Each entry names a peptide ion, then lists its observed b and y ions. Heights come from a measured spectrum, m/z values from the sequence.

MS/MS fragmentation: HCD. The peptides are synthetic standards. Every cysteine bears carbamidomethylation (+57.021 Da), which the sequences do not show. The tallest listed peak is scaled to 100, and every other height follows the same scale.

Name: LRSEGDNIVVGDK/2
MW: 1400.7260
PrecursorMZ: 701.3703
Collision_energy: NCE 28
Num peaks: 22
147.113 40 y1
262.140 28 y2
270.192 8 b2
319.161 100 y3
386.683 5 b7++
418.230 93 y4
443.225 17 b8++
486.267 10 b4
492.759 15 b9++
517.298 29 y5
628.318 2 b12++
630.382 3 y6
658.315 45 b6
744.425 24 y7
772.358 37 b7
885.442 68 b8
916.473 11 y9
984.511 99 b9
1083.579 70 b10
1132.548 15 y11
1140.601 19 b11
1255.628 39 b12

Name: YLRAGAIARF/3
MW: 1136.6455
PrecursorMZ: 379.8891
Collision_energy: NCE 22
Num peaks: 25
166.086 1 y1
197.116 1 y3++
217.132 1 b3++
252.650 1 b4++
253.658 9 y4++
277.155 2 b2
281.161 2 b5++
289.176 1 y5++
316.679 4 b6++
317.687 1 y6++
322.187 3 y2
373.221 1 b7++
393.224 52 y3
431.256 45 y8++
433.256 2 b3
486.791 1 b9++
487.798 100 y9++
504.293 1 b4
506.309 16 y4
561.314 6 b5
577.346 2 y5
632.352 26 b6
634.367 2 y6
705.404 1 y7
745.436 1 b7

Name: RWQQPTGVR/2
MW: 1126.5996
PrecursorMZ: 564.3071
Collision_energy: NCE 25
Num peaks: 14
175.119 100 y1
343.188 6 b2
399.206 8 b6++
471.246 11 b3
477.251 7 b8++
486.257 7 y8++
529.309 17 y5
599.305 43 b4
657.368 8 y6
785.426 8 y7
797.405 13 b6
854.427 19 b7
953.495 65 b8
971.506 62 y8

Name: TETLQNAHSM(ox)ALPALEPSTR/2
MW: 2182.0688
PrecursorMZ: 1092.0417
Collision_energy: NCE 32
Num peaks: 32
175.119 9 y1
231.098 8 b2
276.167 2 y2
332.145 16 b3
363.199 2 y3
445.229 4 b4
460.251 70 y4
589.294 19 y5
687.331 2 b6
702.378 7 y6
713.361 10 y13++
741.356 6 b14++
748.880 2 y14++
758.368 10 b7
773.415 4 y7
805.901 3 y15++
869.931 2 y16++
870.468 100 y8
895.427 15 b8
926.473 3 y17++
954.462 3 b18++
976.997 5 y18++
982.459 14 b9
983.552 14 y9
1054.589 16 y10
1129.494 5 b10
1200.531 9 b11
1288.657 16 y12
1313.615 15 b12
1425.715 14 y13
1496.753 4 y14
1723.832 3 b16

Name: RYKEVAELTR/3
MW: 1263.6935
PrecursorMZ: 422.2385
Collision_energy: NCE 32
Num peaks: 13
175.119 77 y1
276.167 21 y2
289.158 22 b4++
320.172 16 b2
338.692 10 b5++
374.211 4 b6++
389.251 52 y3
448.267 28 b3
518.293 69 y4
577.309 40 b4
589.330 100 y5
688.399 18 y6
817.441 4 y7

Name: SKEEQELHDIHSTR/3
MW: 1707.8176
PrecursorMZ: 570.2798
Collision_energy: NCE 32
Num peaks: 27
175.119 7 y1
216.134 27 b2
250.632 11 y4++
307.174 9 y5++
345.177 8 b3
363.199 17 y3
364.688 4 y6++
433.217 24 y7++
474.219 3 b4
489.759 15 y8++
491.235 4 b8++
500.258 32 y4
548.749 17 b9++
554.281 6 y9++
605.291 4 b10++
613.342 23 y5
618.310 11 y10++
673.820 14 b11++
682.831 32 y11++
728.369 37 y6
731.321 5 b6
747.353 100 y12++
844.405 8 b7
865.427 32 y7
978.512 9 y8
1096.491 6 b9
1107.554 5 y9

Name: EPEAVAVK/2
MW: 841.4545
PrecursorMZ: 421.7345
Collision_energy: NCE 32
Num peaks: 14
147.113 100 y1
227.103 16 b2
244.166 4 y5++
246.181 52 y2
317.218 75 y3
356.145 9 b3
357.213 15 y7++
416.287 41 y4
427.182 8 b4
487.324 44 y5
526.251 5 b5
597.288 6 b6
616.366 43 y6
713.419 2 y7

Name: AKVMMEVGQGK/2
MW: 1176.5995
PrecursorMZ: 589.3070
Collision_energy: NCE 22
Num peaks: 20
147.113 3 y1
200.139 67 b2
204.134 9 y2
299.208 27 b3
332.193 3 y3
389.214 15 y4
430.248 13 b4
488.283 12 y5
489.741 2 y9++
553.788 17 y10++
561.289 8 b5
617.325 19 y6
690.331 7 b6
748.366 35 y7
789.400 10 b7
846.421 3 b8
879.406 68 y8
974.480 6 b9
978.475 100 y9
1031.501 2 b10

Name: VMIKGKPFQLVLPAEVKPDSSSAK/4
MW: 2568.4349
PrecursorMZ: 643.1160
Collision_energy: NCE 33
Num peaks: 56
147.113 13 y1
218.150 4 y2
231.116 49 b2
305.182 4 y3
344.200 6 b3
346.167 12 y7++
377.736 1 b7++
392.214 2 y4
405.879 5 y12+++
410.214 12 y8++
451.270 1 b8++
459.748 6 y9++
472.295 2 b4
479.246 17 y5
508.311 1 b14+++
524.269 3 y10++
529.317 1 b5
559.788 4 y11++
571.841 9 b10++
594.273 5 y6
606.000 1 y17+++
608.314 59 y12++
621.376 11 b11++
638.351 6 y18+++
657.412 4 b6
664.856 18 y13++
677.918 15 b12++
681.049 1 y19+++
691.326 100 y7
697.739 1 b19+++
700.056 7 y20+++
714.391 7 y14++
742.755 16 y21+++
754.464 1 b7
761.963 5 b14++
770.933 7 y15++
780.449 10 y22+++
819.421 14 y8
824.129 2 y23+++
826.484 9 b15++
834.962 2 y16++
876.018 1 b16++
901.533 1 b8
908.496 1 y17++
918.489 6 y9
957.023 4 y18++
1047.532 4 y10
1049.581 2 y20++
1118.569 3 y11
1142.675 3 b10
1215.622 17 y12
1241.744 4 b11
1328.706 3 y13
1354.828 7 b12
1427.774 1 y14
1540.858 1 y15

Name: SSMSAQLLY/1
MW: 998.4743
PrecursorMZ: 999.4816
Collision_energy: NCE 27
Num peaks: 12
175.071 2 b2
182.081 3 y1
295.165 5 y2
306.112 7 b3
393.144 15 b4
408.249 2 y3
464.181 25 b5
536.308 13 y4
592.240 52 b6
705.324 100 b7
818.408 24 b8
825.417 1 y7

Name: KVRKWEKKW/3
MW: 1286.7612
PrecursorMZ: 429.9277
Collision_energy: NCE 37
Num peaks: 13
205.097 35 y1
333.192 30 y2
384.272 28 b3
414.248 15 b6++
478.295 56 b7++
512.367 14 b4
530.806 5 y7++
542.343 13 b8++
580.340 26 y8++
590.330 6 y4
698.446 7 b5
827.489 100 b6
955.584 36 b7

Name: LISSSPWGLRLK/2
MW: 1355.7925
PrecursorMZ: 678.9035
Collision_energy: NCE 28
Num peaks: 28
147.113 6 y1
227.175 44 b2
260.197 8 y2
314.207 14 b3
386.745 1 y6++
401.239 2 b4
416.298 8 y3
435.271 16 y7++
478.787 7 y8++
488.271 5 b5
522.303 9 y9++
529.382 3 y4
549.309 1 b10++
565.819 73 y10++
585.324 1 b6
586.404 12 y5
605.851 1 b11++
622.362 22 y11++
771.404 1 b7
772.483 7 y6
828.425 1 b8
869.536 84 y7
941.509 1 b9
956.568 21 y8
1043.600 17 y9
1130.632 100 y10
1210.694 4 b11
1243.716 2 y11

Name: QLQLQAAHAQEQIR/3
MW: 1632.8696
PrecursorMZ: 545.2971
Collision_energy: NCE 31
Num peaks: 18
175.119 11 y1
242.150 12 b2
370.208 3 b3
416.262 2 y3
441.233 18 y7++
476.752 11 y8++
512.270 21 y9++
545.294 100 b10++
545.304 100 y4
576.299 24 y10++
632.841 29 y11++
673.363 13 y5
682.388 3 b6
696.871 18 y12++
744.400 18 y6
753.413 7 y13++
881.459 9 y7
952.496 3 y8